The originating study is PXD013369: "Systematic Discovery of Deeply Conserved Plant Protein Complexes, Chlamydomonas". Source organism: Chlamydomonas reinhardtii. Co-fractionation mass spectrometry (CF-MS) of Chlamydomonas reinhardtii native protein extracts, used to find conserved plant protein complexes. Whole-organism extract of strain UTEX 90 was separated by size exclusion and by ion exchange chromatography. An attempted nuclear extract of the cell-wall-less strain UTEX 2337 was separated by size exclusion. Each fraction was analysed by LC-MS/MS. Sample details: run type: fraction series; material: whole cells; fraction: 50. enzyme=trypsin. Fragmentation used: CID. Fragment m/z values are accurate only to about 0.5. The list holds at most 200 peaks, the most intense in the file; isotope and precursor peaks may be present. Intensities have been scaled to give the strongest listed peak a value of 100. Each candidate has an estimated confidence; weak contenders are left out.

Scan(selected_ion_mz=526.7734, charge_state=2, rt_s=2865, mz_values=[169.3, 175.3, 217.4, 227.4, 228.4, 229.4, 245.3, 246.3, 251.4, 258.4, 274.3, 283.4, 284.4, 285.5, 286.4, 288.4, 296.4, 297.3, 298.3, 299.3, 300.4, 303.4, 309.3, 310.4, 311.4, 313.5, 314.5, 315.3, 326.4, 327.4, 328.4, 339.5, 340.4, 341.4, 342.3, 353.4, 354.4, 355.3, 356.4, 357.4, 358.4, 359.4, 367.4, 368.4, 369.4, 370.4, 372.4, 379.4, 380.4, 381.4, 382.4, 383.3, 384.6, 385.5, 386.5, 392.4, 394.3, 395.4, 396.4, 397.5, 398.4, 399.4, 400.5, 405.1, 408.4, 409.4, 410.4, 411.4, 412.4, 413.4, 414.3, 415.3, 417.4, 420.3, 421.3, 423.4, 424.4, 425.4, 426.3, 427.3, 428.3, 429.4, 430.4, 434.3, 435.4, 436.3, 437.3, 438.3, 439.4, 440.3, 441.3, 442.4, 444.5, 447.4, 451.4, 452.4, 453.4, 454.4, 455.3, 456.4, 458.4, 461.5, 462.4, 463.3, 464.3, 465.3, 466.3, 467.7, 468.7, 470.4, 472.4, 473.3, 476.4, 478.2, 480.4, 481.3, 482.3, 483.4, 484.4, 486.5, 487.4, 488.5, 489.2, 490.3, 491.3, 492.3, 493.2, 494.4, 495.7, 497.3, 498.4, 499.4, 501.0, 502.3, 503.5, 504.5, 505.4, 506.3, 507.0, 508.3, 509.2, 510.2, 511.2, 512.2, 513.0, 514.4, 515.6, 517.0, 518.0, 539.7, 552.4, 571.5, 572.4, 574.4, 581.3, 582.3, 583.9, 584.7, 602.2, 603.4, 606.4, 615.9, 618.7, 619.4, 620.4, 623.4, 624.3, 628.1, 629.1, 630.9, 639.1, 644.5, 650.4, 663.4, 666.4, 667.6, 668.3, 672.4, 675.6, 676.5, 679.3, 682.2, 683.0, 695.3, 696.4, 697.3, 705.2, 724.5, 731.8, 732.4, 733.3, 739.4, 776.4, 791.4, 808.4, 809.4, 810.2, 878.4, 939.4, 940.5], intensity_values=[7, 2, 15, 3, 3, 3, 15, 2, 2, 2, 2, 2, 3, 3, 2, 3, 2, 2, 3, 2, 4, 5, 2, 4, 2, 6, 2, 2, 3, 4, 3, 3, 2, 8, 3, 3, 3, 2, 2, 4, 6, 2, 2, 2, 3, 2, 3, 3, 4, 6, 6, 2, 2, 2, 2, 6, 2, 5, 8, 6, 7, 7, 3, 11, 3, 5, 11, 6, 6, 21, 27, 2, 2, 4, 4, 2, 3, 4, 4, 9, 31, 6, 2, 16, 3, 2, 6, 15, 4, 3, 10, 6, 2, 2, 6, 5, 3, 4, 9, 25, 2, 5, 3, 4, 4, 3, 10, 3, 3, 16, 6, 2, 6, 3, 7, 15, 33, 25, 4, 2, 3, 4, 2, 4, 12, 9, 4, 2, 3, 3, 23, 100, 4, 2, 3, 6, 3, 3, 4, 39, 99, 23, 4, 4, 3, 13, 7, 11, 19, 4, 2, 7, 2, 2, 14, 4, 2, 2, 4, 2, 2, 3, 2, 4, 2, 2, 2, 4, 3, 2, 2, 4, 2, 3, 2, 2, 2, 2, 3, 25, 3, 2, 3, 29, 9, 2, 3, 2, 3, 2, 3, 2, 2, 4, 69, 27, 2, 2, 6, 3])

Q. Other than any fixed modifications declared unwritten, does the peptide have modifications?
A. None.

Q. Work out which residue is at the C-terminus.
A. That is arginine (R).

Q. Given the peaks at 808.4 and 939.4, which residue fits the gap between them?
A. The step is 131.0; methionine (M) has residue mass 131.0 and matches it.

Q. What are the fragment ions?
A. y3 434.3; y4 581.3; y5 695.3; y6 808.4; y7 939.4; y7(2+) 470.4; b5 619.4; b7 878.4; b4-NH3 455.3; b6-H2O 732.4; p-H2O(2+) 518.0; y3 13C 435.4; y4 13C 582.3; b5 13C 620.4; y5 13C 696.4; y6 13C 809.4; y7 13C 940.5

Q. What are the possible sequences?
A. IMLNFMQR
Confidence: very high

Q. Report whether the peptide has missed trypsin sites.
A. Zero.

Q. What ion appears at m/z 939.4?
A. m/z 939.4: y7, the last 7 residues (MLNFMQR), charge 1+.

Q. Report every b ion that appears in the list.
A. b5 and b7.